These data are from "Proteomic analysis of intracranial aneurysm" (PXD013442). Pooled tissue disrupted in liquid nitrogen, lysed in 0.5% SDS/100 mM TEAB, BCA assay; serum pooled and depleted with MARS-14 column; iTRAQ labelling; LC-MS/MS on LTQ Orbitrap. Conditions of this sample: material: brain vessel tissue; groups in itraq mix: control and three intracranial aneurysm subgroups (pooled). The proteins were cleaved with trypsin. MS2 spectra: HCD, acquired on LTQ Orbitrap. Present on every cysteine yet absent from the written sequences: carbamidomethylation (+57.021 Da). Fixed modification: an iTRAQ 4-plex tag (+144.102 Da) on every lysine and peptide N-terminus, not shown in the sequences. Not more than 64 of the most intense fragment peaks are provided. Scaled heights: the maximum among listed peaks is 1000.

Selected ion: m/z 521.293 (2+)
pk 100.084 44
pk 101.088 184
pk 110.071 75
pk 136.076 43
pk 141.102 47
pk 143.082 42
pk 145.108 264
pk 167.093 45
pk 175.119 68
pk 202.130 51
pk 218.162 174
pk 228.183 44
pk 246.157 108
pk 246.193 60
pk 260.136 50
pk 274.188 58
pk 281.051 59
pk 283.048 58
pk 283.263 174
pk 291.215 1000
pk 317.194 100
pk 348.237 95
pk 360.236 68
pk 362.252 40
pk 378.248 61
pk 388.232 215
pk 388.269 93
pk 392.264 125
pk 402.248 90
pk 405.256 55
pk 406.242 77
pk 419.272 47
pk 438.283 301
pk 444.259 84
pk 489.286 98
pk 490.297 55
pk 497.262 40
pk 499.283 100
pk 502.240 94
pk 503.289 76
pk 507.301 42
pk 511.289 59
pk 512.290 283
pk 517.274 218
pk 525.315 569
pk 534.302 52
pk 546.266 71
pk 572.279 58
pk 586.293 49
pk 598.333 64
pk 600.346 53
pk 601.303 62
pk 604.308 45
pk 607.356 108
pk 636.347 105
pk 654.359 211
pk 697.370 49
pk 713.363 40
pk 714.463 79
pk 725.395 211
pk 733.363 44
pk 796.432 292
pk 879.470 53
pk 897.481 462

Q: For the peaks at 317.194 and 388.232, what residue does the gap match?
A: The two peaks differ by 71.038; this matches alanine (A), residue mass 71.037.

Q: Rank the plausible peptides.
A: TAAESFK 99%

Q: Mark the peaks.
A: 143.082 is internal AA, 145.108 is cleaved tag, 218.162 is a1, 246.157 is b1, 274.188 is y1-NH3, 291.215 is y1, 317.194 is b2, 360.236 is a3, 388.232 is b3, 438.283 is y2, 507.301 is y3-H2O, 512.290 is prec-H2O²⁺, 517.274 is b4, 525.315 is y3, 586.293 is b5-H2O, 604.308 is b5, 636.347 is y4-H2O, 654.359 is y4, 725.395 is y5, 733.363 is b6-H2O, 796.432 is y6